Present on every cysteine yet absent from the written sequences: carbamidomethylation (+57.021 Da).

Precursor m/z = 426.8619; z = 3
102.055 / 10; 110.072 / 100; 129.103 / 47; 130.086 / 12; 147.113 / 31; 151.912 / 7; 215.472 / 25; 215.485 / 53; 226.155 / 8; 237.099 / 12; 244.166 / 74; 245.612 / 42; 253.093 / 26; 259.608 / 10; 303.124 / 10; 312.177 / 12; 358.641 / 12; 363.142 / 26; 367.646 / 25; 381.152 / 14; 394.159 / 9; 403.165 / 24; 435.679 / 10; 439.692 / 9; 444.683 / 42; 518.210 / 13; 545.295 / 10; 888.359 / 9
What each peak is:
- y1, 147.113
- y2, 244.166
- y5, 545.295
- b2, 253.093
- b3, 381.152
- b4, 518.210
- b4++, 259.608
- b5++, 303.124
- b6++, 367.646
- b7++, 403.165
- y1-H2O, 129.103
- y1-NH3, 130.086
- y2-H2O, 226.155
- b3-H2O, 363.142
- b6-H2O++, 358.641
- b7-H2O++, 394.159
- b8-H2O, 888.359
- b8-H2O++, 444.683
- imm. E, 102.055
- imm. H, 110.072
Hits:
#1 HDQHSEATEPK: confident, 99%
Precursor mass error: +0.2 ppm | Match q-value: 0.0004

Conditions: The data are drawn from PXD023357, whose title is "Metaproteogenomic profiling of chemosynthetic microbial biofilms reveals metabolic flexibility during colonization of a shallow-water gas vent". Cleaved with trypsin.